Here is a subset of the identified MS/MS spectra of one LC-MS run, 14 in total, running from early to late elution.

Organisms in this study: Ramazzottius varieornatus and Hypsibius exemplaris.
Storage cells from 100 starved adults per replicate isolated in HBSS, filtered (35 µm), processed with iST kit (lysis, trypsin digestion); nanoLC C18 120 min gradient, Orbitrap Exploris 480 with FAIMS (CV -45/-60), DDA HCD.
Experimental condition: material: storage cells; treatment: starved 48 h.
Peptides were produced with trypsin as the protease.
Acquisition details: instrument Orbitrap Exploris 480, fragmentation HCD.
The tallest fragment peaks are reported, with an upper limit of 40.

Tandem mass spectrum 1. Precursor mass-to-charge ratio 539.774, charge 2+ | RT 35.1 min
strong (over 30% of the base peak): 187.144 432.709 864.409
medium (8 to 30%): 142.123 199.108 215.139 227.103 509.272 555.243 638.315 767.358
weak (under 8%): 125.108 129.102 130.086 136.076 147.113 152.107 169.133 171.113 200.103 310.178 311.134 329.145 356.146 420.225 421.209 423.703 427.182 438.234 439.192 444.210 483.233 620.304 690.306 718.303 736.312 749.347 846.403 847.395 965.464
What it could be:
* ITPEEAQYK (confident)
Theoretical neutral mass: 1077.5342 Da; Cleavages seen: 8 of 8; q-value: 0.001; Taxon: Ramazzottius varieornatus; Precursor neutral mass: 1077.533 Da
Interpreted peaks: 147.113 y(1) +K; 310.178 y(2) +Y; 438.234 y(3) +Q; 509.272 y(4) +A; 638.315 y(5) +E; 767.358 y(6) +E; 864.409 y(7) +P; 432.709 y(7)++; 965.464 y(8) +T; 483.233 y(8)++; 215.139 b(2) +IT; 129.102 y(1)-H2O; 130.086 y(1)-NH3; 420.225 y(3)-H2O; 421.209 y(3)-NH3; 620.304 y(5)-H2O; 749.347 y(6)-H2O; 846.403 y(7)-H2O; 423.703 y(7)-H2O++; 187.144 a(2); 171.113 internal TP-CO; 199.108 internal TP; 200.103 internal AQ; 227.103 internal PE; 311.134 internal EAQ-H2O; 329.145 internal EAQ; 356.146 internal PEE; 427.182 internal PEEA; 555.243 internal PEEAQ; 718.303 internal PEEAQY; 136.076 Y immonium

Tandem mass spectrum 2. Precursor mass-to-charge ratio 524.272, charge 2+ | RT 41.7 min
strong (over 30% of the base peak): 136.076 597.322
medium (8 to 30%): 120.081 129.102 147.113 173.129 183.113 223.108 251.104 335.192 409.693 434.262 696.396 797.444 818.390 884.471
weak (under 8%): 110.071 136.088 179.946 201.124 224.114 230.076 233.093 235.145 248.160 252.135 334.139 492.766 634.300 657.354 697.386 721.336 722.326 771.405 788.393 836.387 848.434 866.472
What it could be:
* YSTVYVSTK (confident)
Theoretical neutral mass: 1046.5284 Da; Cleavages seen: 8 of 8; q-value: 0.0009; Taxon: Ramazzottius varieornatus; Precursor neutral mass: 1046.529 Da
Interpreted peaks: 147.113 y(1) +K; 248.160 y(2) +T; 335.192 y(3) +S; 434.262 y(4) +V; 597.322 y(5) +Y; 696.396 y(6) +V; 797.444 y(7) +T; 884.471 y(8) +S; 251.104 b(2) +YS; 129.102 y(1)-H2O; 866.472 y(8)-H2O; 233.093 b(2)-H2O; 334.139 b(3)-H2O; 223.108 a(2); 173.129 internal TV-CO; 183.113 internal TV-H2O; 201.124 internal TV; 136.076 Y immonium

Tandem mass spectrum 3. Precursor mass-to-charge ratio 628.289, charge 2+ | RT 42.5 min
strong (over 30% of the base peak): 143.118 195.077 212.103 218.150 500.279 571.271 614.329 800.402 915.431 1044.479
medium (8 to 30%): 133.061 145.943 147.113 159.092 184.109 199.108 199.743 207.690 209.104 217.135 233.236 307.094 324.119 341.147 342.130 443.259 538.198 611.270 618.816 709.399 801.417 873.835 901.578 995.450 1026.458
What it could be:
* NPEDWNGPQAK (confident)
Theoretical neutral mass: 1254.5629 Da; Cleavages seen: 9 of 10; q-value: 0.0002; Taxon: Ramazzottius varieornatus; Precursor neutral mass: 1254.563 Da
Interpreted peaks: 147.113 y(1) +K; 218.150 y(2) +A; 443.259 y(4) +PQ; 500.279 y(5) +G; 614.329 y(6) +N; 800.402 y(7) +W; 915.431 y(8) +D; 1044.479 y(9) +E; 571.271 y(10)++ +P; 212.103 b(2) +NP; 341.147 b(3) +E; 1026.458 y(9)-H2O; 195.077 b(2)-NH3; 324.119 b(3)-NH3; 184.109 a(2); 342.130 internal PED; 159.092 W immonium

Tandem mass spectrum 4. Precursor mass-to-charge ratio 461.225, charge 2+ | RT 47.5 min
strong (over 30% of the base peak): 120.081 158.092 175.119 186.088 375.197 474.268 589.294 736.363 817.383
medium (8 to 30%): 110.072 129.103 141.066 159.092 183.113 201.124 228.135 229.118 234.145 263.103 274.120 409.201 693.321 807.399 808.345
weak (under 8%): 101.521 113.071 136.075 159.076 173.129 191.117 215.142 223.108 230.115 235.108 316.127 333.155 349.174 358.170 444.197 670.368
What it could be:
* NAFDVAER (confident)
Theoretical neutral mass: 920.4352 Da; Cleavages seen: 6 of 7; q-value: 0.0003; Taxon: Ramazzottius varieornatus; Precursor neutral mass: 920.435 Da
Interpreted peaks: 175.119 y(1) +R; 375.197 y(3) +AE; 474.268 y(4) +V; 589.294 y(5) +D; 736.363 y(6) +F; 807.399 y(7) +A; 186.088 b(2) +NA; 333.155 b(3) +F; 358.170 y(3)-NH3; 316.127 b(3)-NH3; 158.092 a(2); 235.108 internal FD-CO; 263.103 internal FD; 120.081 F immonium

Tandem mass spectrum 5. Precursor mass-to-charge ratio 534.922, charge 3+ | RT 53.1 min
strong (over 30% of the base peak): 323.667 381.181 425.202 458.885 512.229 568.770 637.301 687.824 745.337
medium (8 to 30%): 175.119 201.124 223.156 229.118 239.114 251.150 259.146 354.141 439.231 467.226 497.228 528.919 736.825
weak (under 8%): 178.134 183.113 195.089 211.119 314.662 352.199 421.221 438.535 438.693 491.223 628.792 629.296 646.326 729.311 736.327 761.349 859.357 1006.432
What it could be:
* IDTHLFDDEGRER (confident)
Theoretical neutral mass: 1601.7434 Da; Cleavages seen: 10 of 12; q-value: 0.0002; Taxon: Ramazzottius varieornatus; Precursor neutral mass: 1601.744 Da
Interpreted peaks: 175.119 y(1) +R; 259.146 y(4)++ +GRE; 646.326 y(5) +E; 323.667 y(5)++; 761.349 y(6) +D; 381.181 y(6)++; 438.693 y(7)++ +D; 512.229 y(8)++ +F; 568.770 y(9)++ +L; 637.301 y(10)++ +H; 425.202 y(10)+++; 687.824 y(11)++ +T; 458.885 y(11)+++; 745.337 y(12)++ +D; 497.228 y(12)+++; 229.118 b(2) +ID; 467.226 b(4) +TH; 629.296 y(5)-NH3; 314.662 y(5)-H2O++; 859.357 y(7)-NH3; 1006.432 y(8)-NH3; 628.792 y(10)-NH3++; 736.327 y(12)-H2O++; 736.825 y(12)-NH3++; 201.124 a(2); 439.231 a(4); 528.919 p-H2O+++; 211.119 internal TH-CO; 223.156 internal HL-CO; 239.114 internal TH; 251.150 internal HL; 352.199 internal THL; 354.141 internal DTH

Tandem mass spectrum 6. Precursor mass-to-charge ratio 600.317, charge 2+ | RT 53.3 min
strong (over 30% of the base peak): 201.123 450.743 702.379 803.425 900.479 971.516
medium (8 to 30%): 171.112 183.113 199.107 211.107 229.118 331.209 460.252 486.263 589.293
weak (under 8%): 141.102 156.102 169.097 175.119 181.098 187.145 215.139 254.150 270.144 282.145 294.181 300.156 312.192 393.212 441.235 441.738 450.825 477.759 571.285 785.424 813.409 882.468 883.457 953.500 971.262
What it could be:
* EVAPTLEEGVR (confident)
Theoretical neutral mass: 1198.6194 Da; Cleavages seen: 8 of 10; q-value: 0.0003; Taxon: Ramazzottius varieornatus; Precursor neutral mass: 1198.619 Da
Interpreted peaks: 175.119 y(1) +R; 331.209 y(3) +GV; 460.252 y(4) +E; 589.293 y(5) +E; 702.379 y(6) +L; 803.425 y(7) +T; 900.479 y(8) +P; 450.743 y(8)++; 971.516 y(9) +A; 486.263 y(9)++; 229.118 b(2) +EV; 300.156 b(3) +A; 571.285 y(5)-H2O; 393.212 y(7)-H2O++; 882.468 y(8)-H2O; 883.457 y(8)-NH3; 441.738 y(8)-H2O++; 953.500 y(9)-H2O; 211.107 b(2)-H2O; 282.145 b(3)-H2O; 201.123 a(2); 141.102 internal AP-CO; 169.097 internal AP; 171.112 internal VA; 181.098 internal PT-H2O; 187.145 internal TL-CO; 199.107 internal PT; 215.139 internal TL; 270.144 internal APT; 294.181 internal PTL-H2O; 312.192 internal PTL; 441.235 internal PTLE

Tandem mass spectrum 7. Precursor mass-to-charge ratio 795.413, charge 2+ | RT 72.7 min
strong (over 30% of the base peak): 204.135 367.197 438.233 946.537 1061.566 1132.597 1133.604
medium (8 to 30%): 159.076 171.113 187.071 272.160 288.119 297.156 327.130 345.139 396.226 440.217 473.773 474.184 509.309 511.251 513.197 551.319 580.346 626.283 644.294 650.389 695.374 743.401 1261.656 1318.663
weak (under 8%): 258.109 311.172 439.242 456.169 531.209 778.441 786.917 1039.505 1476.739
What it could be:
* IGTGEADPAQVIAYGK (confident)
Theoretical neutral mass: 1588.8097 Da; Cleavages seen: 13 of 15; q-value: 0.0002; Taxon: Ramazzottius varieornatus; Precursor neutral mass: 1588.811 Da
Interpreted peaks: 204.135 y(2) +GK; 367.197 y(3) +Y; 438.233 y(4) +A; 551.319 y(5) +I; 650.389 y(6) +V; 778.441 y(7) +Q; 946.537 y(9) +PA; 473.773 y(9)++; 1061.566 y(10) +D; 1132.597 y(11) +A; 1261.656 y(12) +E; 1318.663 y(13) +G; 1476.739 y(15) +GT; 171.113 b(2) +IG; 272.160 b(3) +T; 644.294 b(7); 1039.505 b(11); 311.172 b(4)-H2O; 440.217 b(5)-H2O; 511.251 b(6)-H2O; 626.283 b(7)-H2O; 159.076 internal GT; 187.071 internal GE; 258.109 internal GEA; 288.119 internal TGE; 297.156 internal PAQ; 345.139 internal GTGE; 396.226 internal PAQV; 509.309 internal PAQVI; 580.346 internal PAQVIA; 1133.604 y(11) 13C

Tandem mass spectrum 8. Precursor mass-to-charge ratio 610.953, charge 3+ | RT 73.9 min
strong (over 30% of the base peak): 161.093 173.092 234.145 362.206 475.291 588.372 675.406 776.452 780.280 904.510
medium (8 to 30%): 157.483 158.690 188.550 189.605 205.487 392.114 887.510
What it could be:
* TAM(ox)EDSEFQTSLLQSK (confident)
Theoretical neutral mass: 1829.8353 Da; Cleavages seen: 9 of 15; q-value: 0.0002; Taxon: Ramazzottius varieornatus; Precursor neutral mass: 1829.837 Da
Interpreted peaks: 234.145 y(2) +SK; 362.206 y(3) +Q; 475.291 y(4) +L; 588.372 y(5) +L; 675.406 y(6) +S; 776.452 y(7) +T; 904.510 y(8) +Q; 173.092 b(2) +TA; 780.280 b(7); 392.114 internal M(ox)ED

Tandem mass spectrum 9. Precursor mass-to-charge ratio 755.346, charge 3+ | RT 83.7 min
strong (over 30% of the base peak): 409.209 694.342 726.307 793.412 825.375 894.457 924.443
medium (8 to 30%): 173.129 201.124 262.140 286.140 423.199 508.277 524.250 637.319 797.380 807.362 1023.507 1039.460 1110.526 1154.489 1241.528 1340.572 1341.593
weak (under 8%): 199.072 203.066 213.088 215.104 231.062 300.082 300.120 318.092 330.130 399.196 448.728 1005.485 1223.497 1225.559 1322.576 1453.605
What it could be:
* GDIHTSDVVDDSETVGEVFDK (confident)
Theoretical neutral mass: 2263.0128 Da; Cleavages seen: 16 of 20; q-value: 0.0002; Taxon: Ramazzottius varieornatus; Precursor neutral mass: 2263.016 Da
Interpreted peaks: 262.140 y(2) +DK; 409.209 y(3) +F; 508.277 y(4) +V; 637.319 y(5) +E; 694.342 y(6) +G; 793.412 y(7) +V; 894.457 y(8) +T; 1023.507 y(9) +E; 1110.526 y(10) +S; 1225.559 y(11) +D; 286.140 b(3) +GDI; 423.199 b(4) +H; 524.250 b(5) +T; 726.307 b(7) +SD; 825.375 b(8) +V; 924.443 b(9) +V; 1039.460 b(10) +D; 1154.489 b(11) +D; 1241.528 b(12) +S; 1005.485 y(9)-H2O; 1322.576 y(12)-H2O; 807.362 b(8)-H2O; 1453.605 b(14)-H2O; 797.380 a(8); 173.129 internal TV-CO; 201.124 internal TV; 203.066 internal SD; 215.104 internal DV; 231.062 internal DD; 300.082 internal DDS-H2O; 318.092 internal DDS; 330.130 internal VDD

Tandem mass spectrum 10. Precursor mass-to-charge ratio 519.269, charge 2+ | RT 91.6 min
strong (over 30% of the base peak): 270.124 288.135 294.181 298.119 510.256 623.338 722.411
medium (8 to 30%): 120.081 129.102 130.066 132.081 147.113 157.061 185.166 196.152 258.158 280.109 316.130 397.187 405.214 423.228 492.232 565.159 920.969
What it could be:
* EWVLSEFK (confident)
Theoretical neutral mass: 1036.5229 Da; Cleavages seen: 6 of 7; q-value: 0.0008; Taxon: Ramazzottius varieornatus; Precursor neutral mass: 1036.523 Da
Interpreted peaks: 147.113 y(1) +K; 294.181 y(2) +F; 423.228 y(3) +E; 510.256 y(4) +S; 623.338 y(5) +L; 722.411 y(6) +V; 316.130 b(2) +EW; 129.102 y(1)-H2O; 405.214 y(3)-H2O; 298.119 b(2)-H2O; 397.187 b(3)-H2O; 288.135 a(2); 120.081 F immonium

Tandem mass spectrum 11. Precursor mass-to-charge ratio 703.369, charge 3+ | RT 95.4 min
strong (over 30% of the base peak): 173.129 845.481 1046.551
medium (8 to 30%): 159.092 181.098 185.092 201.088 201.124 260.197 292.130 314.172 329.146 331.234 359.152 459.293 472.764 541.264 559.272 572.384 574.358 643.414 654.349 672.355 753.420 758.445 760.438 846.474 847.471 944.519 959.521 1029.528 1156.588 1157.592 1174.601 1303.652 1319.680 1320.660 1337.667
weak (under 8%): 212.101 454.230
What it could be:
* SLGTAEIVYQSNSDALQALK (confident)
Theoretical neutral mass: 2107.0797 Da; Cleavages seen: 14 of 19; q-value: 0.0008; Taxon: Ramazzottius varieornatus; Precursor neutral mass: 2107.085 Da
Interpreted peaks: 260.197 y(2) +LK; 331.234 y(3) +A; 459.293 y(4) +Q; 572.384 y(5) +L; 643.414 y(6) +A; 758.445 y(7) +D; 845.481 y(8) +S; 959.521 y(9) +N; 1046.551 y(10) +S; 1174.601 y(11) +Q; 1337.667 y(12) +Y; 201.124 b(2) +SL; 559.272 b(6); 672.355 b(7) +I; 1029.528 y(10)-NH3; 1156.588 y(11)-H2O; 1157.592 y(11)-NH3; 1320.660 y(12)-NH3; 541.264 b(6)-H2O; 654.349 b(7)-H2O; 753.420 b(8)-H2O; 173.129 a(2); 201.088 internal AE; 292.130 internal YQ; 314.172 internal AEI
Probable second peptide in the scan: VDNFETTEDDPSWSINIK (3+), giving 329.146 b(3); 574.358 y(5); 760.438 y(6); 847.471 y(7); 944.519 y(8)

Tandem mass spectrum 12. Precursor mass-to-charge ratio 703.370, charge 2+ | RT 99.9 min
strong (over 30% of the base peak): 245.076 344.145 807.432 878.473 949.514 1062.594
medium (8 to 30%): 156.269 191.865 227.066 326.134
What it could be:
* EDVLAAYQEVLR (probable)
Theoretical neutral mass: 1404.7249 Da; Cleavages seen: 5 of 11; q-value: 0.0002; Taxon: Ramazzottius varieornatus; Precursor neutral mass: 1404.725 Da
Interpreted peaks: 807.432 y(6); 878.473 y(7) +A; 949.514 y(8) +A; 1062.594 y(9) +L; 245.076 b(2) +ED; 344.145 b(3) +V; 227.066 b(2)-H2O; 326.134 b(3)-H2O

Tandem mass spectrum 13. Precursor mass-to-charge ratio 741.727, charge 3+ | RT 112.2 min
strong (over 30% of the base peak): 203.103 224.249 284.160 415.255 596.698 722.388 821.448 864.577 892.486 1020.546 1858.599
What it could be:
* TTVLLADINDFQAVNQVYAK (probable)
Theoretical neutral mass: 2222.1583 Da; Cleavages seen: 6 of 19; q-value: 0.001; Taxon: Ramazzottius varieornatus; Precursor neutral mass: 2222.159 Da
Interpreted peaks: 722.388 y(6); 821.448 y(7) +V; 892.486 y(8) +A; 1020.546 y(9) +Q; 203.103 b(2) +TT; 415.255 b(4) +VL; 284.160 b(3)-H2O

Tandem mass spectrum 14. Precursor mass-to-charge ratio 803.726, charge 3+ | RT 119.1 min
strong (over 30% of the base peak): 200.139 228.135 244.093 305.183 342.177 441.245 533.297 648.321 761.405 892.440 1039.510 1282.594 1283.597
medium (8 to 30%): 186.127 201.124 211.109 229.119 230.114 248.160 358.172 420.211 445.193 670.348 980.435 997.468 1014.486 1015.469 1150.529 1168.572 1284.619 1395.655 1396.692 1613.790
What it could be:
* NLNVTQQSEIDQFMIDLDGTK (confident)
Theoretical neutral mass: 2408.1530 Da; Cleavages seen: 14 of 20; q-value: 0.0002; Taxon: Ramazzottius varieornatus; Precursor neutral mass: 2408.156 Da
Interpreted peaks: 248.160 y(2) +TK; 305.183 y(3) +G; 420.211 y(4) +D; 533.297 y(5) +L; 648.321 y(6) +D; 761.405 y(7) +I; 892.440 y(8) +M; 1039.510 y(9) +F; 1282.594 y(11) +DQ; 228.135 b(2) +NL; 342.177 b(3) +N; 441.245 b(4) +V; 670.348 b(6) +TQ; 1014.486 b(9) +QSE; 1150.529 y(10)-NH3; 211.109 b(2)-NH3; 997.468 b(9)-NH3; 200.139 a(2); 201.124 internal VT; 229.119 internal ID; 230.114 internal TQ; 244.093 internal DQ; 358.172 internal TQQ; 445.193 internal SEID; 1283.597 y(11) 13C